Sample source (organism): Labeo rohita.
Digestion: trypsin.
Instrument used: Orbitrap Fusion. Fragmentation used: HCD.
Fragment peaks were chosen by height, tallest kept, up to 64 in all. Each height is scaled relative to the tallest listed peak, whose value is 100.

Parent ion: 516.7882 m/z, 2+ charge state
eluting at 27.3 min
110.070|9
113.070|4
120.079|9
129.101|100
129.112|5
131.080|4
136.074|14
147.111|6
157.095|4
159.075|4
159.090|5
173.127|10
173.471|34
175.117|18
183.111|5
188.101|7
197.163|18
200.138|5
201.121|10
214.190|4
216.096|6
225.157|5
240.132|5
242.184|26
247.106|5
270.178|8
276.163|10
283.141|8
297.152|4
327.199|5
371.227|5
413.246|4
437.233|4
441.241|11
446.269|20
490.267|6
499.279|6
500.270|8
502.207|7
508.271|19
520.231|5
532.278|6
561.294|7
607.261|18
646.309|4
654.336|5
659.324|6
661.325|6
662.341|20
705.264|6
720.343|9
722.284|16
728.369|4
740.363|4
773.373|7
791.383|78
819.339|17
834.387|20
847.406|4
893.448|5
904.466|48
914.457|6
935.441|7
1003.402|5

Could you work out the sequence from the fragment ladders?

The 2+ precursor ion, m/z 516.7882, has neutral mass 1031.562 Da.

y series (read from the C-terminus; start 19.018, water plus a proton):
y1 175.117: +156.099 = R
y2 276.163: +101.046 = T
y4 446.269: +170.106 = a gap that could be A + V, or G + L/I
y5 561.294: +115.025 = D
y6 662.341: +101.047 = T
y7 791.383: +129.042 = E
y8 904.466: +113.083 = L/I
End of the y ladder to MH+: 128.10 = K

Starting from a proton (1.007), the b series reads from the N-terminus:
b2 242.184: +241.177 = a gap that could be K + L/I
b3 371.227: +129.043 = E

These steps get as far as KLETD[170.106 Da]TR, leaving the gaps open. I and L are not distinguished.

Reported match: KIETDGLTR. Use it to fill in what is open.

GL weighs 170.106, for the gap of 170.106.
Whole peptide: calculated 1031.561 Da, measured 1031.562.

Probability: 99%
Labelled peaks:
- y7, 791.383
- y8, 904.466
- b2, 242.184
- y4, 446.269
- y6, 662.341
- p-NH3++, 508.271
- y1, 175.117
- y2, 276.163
- y7-H2O, 773.373
- y5, 561.294
- b3, 371.227
- R immonium, 129.112
- b2-NH3, 225.157
- a2, 214.190